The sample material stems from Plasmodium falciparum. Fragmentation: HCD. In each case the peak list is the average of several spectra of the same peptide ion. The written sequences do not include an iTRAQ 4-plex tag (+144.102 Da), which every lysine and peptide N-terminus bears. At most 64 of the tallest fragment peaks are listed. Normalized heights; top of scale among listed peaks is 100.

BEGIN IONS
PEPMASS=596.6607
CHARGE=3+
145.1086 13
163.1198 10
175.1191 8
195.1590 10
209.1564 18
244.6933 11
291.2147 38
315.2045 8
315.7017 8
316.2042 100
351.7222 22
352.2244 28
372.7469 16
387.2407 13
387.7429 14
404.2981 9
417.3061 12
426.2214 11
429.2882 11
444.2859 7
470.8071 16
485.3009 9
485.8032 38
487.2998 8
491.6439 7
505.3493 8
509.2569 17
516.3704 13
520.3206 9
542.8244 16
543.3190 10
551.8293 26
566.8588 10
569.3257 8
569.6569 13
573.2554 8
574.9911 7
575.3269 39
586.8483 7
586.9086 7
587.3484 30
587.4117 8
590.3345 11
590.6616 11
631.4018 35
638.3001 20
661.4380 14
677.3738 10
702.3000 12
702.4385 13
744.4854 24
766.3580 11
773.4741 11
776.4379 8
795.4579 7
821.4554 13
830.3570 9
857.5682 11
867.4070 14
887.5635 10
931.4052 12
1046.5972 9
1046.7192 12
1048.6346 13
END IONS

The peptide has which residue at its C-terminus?
It is arginine (R).

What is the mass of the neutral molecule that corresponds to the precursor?
Computed: 1786.960 Da. Method: (m/z − 1.00728) × 3.

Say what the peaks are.
- 145.1086: tag ion
- 175.1191: y1
- 209.1564: b1(2+)
- 316.2042: b3(2+)
- 372.7469: b4(2+)
- 417.3061: b1
- 426.2214: y3
- 429.2882: b5(2+)
- 470.8071: b6-H2O(2+)
- 509.2569: y4-CH4SO
- 516.3704: b2
- 573.2554: y4
- 575.3269: precursor-CH4SO(3+)
- 590.6616: precursor-H2O(3+)
- 631.4018: b3
- 638.3001: y5-CH4SO
- 702.3000: y5
- 744.4854: b4
- 766.3580: y6-CH4SO
- 830.3570: y6
- 857.5682: b5
- 867.4070: y7-CH4SO
- 931.4052: y7

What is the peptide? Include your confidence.
* KVDILTQEM[Oxidation]HNR: very strong

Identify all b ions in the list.
b1, b2, b3, b4 and b5.